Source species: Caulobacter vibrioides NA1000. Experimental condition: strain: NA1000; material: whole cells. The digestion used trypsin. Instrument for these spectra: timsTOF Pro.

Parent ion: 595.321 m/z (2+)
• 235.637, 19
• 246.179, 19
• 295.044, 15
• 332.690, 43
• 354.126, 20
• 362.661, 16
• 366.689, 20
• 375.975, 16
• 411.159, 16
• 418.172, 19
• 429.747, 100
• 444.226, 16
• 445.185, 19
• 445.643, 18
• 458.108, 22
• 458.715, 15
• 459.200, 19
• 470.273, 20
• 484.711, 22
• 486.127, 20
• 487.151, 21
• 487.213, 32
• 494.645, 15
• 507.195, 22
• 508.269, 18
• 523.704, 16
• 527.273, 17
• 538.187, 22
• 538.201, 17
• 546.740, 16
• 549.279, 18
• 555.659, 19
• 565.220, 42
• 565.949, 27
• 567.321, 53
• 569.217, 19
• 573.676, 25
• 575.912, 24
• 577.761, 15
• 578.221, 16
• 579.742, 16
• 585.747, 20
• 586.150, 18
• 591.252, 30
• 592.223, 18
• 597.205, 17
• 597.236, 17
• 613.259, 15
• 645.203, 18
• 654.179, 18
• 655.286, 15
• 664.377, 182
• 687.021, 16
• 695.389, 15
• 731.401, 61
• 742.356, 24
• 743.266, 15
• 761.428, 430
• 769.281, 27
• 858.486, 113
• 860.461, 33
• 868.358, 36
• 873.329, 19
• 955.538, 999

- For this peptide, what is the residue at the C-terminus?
  R = arginine.

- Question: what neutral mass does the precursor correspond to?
  Evaluating 2 × (m/z − 1.00728) gives 1188.627 Da.

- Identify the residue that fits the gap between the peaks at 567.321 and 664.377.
  A residue mass of 97.053, that of proline (P), matches the observed gap of 97.056.

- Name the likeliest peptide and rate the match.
    YAPPPPPPPTR: 99%

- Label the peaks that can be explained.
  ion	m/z
y4	470.273
y5	567.321
y6	664.377
y6^2+	332.690
y7	761.428
y8	858.486
y8^2+	429.747
y9	955.538

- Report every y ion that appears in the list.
  y4, y5, y6, y7, y8 and y9.

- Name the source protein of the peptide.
  Uncharacterized protein (CCNA_03119, A0A0H3CBG2), residues 78 to 88.